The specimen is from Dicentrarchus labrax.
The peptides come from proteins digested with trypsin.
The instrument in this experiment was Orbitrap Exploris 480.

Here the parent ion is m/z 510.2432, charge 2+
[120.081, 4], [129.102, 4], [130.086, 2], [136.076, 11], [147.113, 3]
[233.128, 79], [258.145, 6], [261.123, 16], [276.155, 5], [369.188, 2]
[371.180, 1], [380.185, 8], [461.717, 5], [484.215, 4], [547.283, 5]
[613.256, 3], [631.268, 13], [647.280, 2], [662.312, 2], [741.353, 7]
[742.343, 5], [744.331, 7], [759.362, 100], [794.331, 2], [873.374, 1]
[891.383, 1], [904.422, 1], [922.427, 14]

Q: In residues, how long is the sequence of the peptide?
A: It contains 8 residues.

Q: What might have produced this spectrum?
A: PYPDRDEK [99%]

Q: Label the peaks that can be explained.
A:
y1-H2O 129.102
y1-NH3 130.086
imm. Y 136.076
y1 147.113
a2 233.128
y2-H2O 258.145
b2 261.123
y2 276.155
int. PDR 369.188
y6-H2O(2+) 371.180
y6(2+) 380.185
y7(2+) 461.717
int. PDRD 484.215
y4 547.283
int. PDRDE 613.256
y5 662.312
y6-H2O 741.353
y6-NH3 742.343
b6 744.331
y6 759.362
b7 873.374
y7-H2O 904.422
y7 922.427